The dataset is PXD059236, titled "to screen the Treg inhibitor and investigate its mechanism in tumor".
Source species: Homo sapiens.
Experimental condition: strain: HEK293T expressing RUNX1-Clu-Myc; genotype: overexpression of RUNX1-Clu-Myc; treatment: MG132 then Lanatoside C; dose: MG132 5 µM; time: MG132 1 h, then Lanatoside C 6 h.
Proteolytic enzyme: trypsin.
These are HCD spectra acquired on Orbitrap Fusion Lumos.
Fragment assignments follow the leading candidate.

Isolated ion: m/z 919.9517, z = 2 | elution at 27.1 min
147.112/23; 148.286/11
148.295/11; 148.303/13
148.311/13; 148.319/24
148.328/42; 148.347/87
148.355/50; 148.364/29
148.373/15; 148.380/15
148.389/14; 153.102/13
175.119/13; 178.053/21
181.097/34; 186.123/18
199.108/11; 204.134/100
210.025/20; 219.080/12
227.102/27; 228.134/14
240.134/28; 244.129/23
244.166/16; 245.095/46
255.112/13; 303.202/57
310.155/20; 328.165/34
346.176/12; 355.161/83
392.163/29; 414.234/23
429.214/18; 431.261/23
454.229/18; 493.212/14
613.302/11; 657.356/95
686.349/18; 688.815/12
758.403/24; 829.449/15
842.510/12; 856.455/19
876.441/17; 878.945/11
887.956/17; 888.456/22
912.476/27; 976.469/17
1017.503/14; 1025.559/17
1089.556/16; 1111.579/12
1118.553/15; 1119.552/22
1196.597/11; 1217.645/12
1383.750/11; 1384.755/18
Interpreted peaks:
  147.112 y1
  181.097 b2-CH4SO
  186.123 y2-H2O
  204.134 y2
  245.095 b2
  303.202 y3
  328.165 b3-CH4SO
  346.176 PFT internal
  355.161 PEQ internal
  392.163 b3
  414.234 y4-NH3
  429.214 b4-CH4SO
  431.261 y4
  454.229 PEQV internal
  493.212 b4
  657.356 y6
  686.349 b6-CH4SO
  758.403 y7
  887.956 parent-CH4SO^2
  888.456 parent-CH4SO^2 13C
  912.476 y9-CH4SO
  976.469 y9
  1017.503 b9-CH4SO
  1025.559 y10-CH4SO
  1089.556 y10
  1118.553 b10-CH4SO
  1217.645 y11
  1383.750 y13-CH4SO
  1384.755 y13-CH4SO 13C
Leading candidate: M[+15.9949]PFTEKIM[+15.9949]ATPEQVGK (0.99)
Molecular formula: C80H131N19O26S2; Theoretical neutral mass: 1837.8954 Da; Precursor error: -3.6 ppm; Cleavages seen: 12 of 15; Protein match: X-ray repair cross-complementing protein 6 (XRCC6, P12956); Protein positions: 446-461; Protein's organism: Homo sapiens; Measured neutral mass: 1837.889 Da; Stretches of unproven order: M1-P2, M8-A9, P11-E12